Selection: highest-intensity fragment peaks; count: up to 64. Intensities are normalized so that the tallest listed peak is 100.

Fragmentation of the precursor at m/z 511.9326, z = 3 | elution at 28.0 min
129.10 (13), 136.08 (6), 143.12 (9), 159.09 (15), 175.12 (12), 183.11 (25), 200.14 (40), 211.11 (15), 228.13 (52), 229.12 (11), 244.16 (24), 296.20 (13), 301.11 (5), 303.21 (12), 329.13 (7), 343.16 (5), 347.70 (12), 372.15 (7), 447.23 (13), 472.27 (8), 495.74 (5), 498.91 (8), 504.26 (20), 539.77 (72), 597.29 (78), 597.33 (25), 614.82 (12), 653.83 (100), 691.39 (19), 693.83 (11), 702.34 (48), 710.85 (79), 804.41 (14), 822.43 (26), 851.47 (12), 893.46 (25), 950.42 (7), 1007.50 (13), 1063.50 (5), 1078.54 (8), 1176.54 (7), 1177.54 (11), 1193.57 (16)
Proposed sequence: INIDANAMYRQPK (prob. 0.99)
Chemical formula: C66H108N20O20S; Monoisotopic mass: 1532.7769 Da
Assignments: 129.10: y1-H2O, 136.08: immonium Y, 200.14: a2, 211.11: b2-NH3, 228.13: b2, 229.12: int ID, 244.16: y2, 301.11: int DAN, 343.16: int NID, 372.15: int DANA, 447.23: y7++, 495.74: y8-NH3++, 504.26: y8++, 539.77: y9++, 597.29: y10++, 653.83: y11++, 691.39: y5, 702.34: y12-NH3++, 710.85: y12++, 822.43: y6, 893.46: y7, 1007.50: y8, 1078.54: y9, 1176.54: y10-NH3, 1193.57: y10

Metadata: Digestion of the proteins employed trypsin. Acquired on Orbitrap Fusion Lumos with HCD.